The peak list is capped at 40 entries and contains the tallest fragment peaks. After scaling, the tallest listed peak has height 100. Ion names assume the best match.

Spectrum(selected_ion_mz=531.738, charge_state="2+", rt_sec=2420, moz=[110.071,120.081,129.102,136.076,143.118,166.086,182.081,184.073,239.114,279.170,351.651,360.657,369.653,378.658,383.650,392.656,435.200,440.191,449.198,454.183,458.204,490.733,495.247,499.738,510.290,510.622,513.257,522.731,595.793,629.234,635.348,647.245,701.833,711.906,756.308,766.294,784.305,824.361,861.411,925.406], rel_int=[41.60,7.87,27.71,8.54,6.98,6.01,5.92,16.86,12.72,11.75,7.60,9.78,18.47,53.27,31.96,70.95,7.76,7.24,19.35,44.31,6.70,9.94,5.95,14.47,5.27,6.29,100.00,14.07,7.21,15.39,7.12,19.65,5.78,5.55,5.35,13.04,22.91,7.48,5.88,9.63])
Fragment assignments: 166.09 [y1], 279.17 [y2], 824.36 [y7], 925.41 [y8], 239.11 [b2], 647.25 [b6], 784.31 [b7], 392.66 [b7++], 449.20 [b8++], 861.41 [y8-CH4SO], 629.23 [b6-H2O], 766.29 [b7-H2O], 383.65 [b7-H2O++], 440.19 [b8-H2O++], 756.31 [a7], 499.74 [p-CH4SO++], 522.73 [p-H2O++], 110.07 [immonium H], 120.08 [immonium F]
Putative peptide: HTM[Oxidation]SSSHLF
Match probability: 0.99
Theoretical neutral mass: 1061.4600 Da; Matched intensity: 48%; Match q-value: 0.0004; Protein match: Insulin-like growth factor 1 (IGF1, P05019); Species: Homo sapiens; Order not shown by the fragments: M3-S6

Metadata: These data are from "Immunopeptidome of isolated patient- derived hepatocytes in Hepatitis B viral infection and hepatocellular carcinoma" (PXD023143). In terms of species, the sample is from Homo sapiens. Experimental condition: extract: HLA-I bound peptides (immunoprecipitation). Digestion: none; peptides measured without protease treatment. Which instrument and fragmentation? Orbitrap Fusion Lumos and HCD.